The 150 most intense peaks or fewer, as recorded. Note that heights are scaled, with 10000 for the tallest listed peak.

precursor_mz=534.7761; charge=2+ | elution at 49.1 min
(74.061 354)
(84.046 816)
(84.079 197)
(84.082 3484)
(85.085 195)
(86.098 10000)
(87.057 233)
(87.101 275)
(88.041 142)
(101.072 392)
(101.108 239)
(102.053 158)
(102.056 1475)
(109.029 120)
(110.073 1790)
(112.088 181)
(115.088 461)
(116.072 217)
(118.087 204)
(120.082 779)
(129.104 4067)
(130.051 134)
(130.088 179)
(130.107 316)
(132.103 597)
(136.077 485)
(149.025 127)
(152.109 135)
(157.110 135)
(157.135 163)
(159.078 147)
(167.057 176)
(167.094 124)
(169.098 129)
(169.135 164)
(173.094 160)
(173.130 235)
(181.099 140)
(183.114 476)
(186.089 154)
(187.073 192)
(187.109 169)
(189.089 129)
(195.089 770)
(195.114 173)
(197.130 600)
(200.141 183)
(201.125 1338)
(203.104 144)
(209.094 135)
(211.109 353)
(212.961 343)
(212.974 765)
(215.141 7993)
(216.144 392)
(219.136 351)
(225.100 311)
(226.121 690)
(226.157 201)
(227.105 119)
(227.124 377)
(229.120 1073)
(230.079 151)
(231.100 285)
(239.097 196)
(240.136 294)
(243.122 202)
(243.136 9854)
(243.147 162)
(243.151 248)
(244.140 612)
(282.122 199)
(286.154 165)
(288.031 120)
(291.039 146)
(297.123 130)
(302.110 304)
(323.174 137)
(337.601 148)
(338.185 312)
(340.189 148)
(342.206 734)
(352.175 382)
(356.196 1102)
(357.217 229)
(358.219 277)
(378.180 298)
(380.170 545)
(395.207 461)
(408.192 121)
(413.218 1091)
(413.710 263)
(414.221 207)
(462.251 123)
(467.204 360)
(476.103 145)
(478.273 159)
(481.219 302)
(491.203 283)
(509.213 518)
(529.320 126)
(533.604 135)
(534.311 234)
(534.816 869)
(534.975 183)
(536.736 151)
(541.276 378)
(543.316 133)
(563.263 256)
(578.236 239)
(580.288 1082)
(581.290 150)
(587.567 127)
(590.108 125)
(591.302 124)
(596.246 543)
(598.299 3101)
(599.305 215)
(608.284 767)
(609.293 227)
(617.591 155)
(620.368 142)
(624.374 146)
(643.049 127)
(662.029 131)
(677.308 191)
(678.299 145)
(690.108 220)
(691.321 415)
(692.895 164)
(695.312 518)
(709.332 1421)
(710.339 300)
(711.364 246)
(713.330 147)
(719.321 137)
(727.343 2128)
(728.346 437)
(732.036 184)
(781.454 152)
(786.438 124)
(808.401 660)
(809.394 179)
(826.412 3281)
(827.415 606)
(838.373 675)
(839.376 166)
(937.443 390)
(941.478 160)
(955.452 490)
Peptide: ELDLSHNQL (45%) or ELDLSHNQI (45%)
Fragment matches under the best match: 132.10 y1; 598.30 y5; 356.20 y6++; 826.41 y7; 413.71 y7++; 243.14 b2; 937.44 b8; 580.29 y5-H2O; 808.40 y7-H2O; 102.06 a1; 215.14 a2; 173.13 internal LS-CO; 183.11 internal LS-H2O; 201.13 internal LS; 225.10 internal SH; 229.12 internal LD; 338.19 internal LSH; 342.21 internal LDL; 380.17 internal HNQ; 467.20 internal SHNQ; 84.05 immonium E-H2O; 86.10 immonium L/I; 87.06 immonium N; 88.04 immonium D; 101.07 immonium Q; 110.07 immonium H; 87.10 immonium L/I isotope; 216.14 a2 isotope; 244.14 b2 isotope; 581.29 y5-H2O isotope; 599.31 y5 isotope; 809.39 y7-H2O isotope; 827.42 y7 isotope

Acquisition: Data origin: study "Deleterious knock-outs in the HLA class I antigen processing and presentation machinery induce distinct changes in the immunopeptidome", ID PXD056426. Origin (species): Homo sapiens. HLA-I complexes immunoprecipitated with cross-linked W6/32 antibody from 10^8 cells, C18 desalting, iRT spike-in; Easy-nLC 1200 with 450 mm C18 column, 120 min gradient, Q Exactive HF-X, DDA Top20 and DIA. Conditions of this sample: strain: HAP1; material: cultured cells; extract: HLA class I immunopeptides (W6/32 immunoprecipitation). Protease: none. Dissociation method: HCD.